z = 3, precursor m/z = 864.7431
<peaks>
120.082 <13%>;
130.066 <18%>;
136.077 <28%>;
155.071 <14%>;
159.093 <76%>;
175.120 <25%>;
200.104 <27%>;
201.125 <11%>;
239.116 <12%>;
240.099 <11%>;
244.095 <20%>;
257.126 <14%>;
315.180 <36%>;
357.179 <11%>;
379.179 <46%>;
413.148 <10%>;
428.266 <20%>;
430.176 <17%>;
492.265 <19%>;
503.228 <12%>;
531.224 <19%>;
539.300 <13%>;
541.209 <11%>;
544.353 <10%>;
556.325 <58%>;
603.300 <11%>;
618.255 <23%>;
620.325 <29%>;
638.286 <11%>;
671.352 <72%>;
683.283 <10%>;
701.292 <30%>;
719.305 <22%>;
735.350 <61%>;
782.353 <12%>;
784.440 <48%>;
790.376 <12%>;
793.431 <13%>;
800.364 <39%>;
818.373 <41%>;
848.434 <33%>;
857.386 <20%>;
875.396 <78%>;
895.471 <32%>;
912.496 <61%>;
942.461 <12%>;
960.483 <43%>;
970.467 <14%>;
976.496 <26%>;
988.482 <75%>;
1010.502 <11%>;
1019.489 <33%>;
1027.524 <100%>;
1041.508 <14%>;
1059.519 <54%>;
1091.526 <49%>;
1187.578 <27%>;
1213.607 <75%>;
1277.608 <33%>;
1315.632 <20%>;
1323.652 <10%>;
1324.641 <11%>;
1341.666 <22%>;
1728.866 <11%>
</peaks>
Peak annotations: 175.120 [y1], 379.179 [y3], 492.265 [y4], 620.325 [y5], 735.350 [y6], 848.434 [y7], 976.496 [y8], 1091.526 [y9], 1277.608 [y10], 531.224 [b4], 618.255 [b5], 719.305 [b6], 818.373 [b7], 875.396 [b8], 988.482 [b9], 1059.519 [b10], 1187.578 [b11], 1315.632 [b12], 315.180 [y3-CH4SO], 428.266 [y4-CH4SO], 556.325 [y5-CH4SO], 603.300 [y5-NH3], 671.352 [y6-CH4SO], 784.440 [y7-CH4SO], 912.496 [y8-CH4SO], 1027.524 [y9-CH4SO], 1213.607 [y10-CH4SO], 1341.666 [y11-CH4SO], 701.292 [b6-H2O], 800.364 [b7-H2O], 857.386 [b8-H2O], 970.467 [b9-H2O], 1041.508 [b10-H2O], 503.228 [a4], 790.376 [a7], 960.483 [a9], 200.104 [AQ internal], 201.125 [TV internal], 244.095 [DQ internal], 257.126 [QQ internal], 357.179 [DQL internal], 430.176 [QWD internal], 136.077 [imm(Y)], 159.093 [imm(W)]
Peptide candidates:
1. YTEHSTVGLAQQWDQLDQLGM(+15.99)R [very high]
Error: +0.0 ppm; Explained intensity: 85%; Bonds covered: 17 of 21; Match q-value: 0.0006; Protein's organism: Homo sapiens; Measured neutral mass: 2591.207 Da; Order taken from the database: Y1-H4, G20-M21

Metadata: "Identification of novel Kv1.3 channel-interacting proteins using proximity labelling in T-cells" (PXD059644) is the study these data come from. Organism of origin: Homo sapiens. Sample details: strain: Jurkat clone E6-1; material: cells; medium: RPMI-1640 with 10% FBS. The proteins had been digested by trypsin. Analysis was carried out on Q Exactive. These are deconvoluted peaks, so an ion of higher charge, the precursor included, can appear at its 1+ m/z.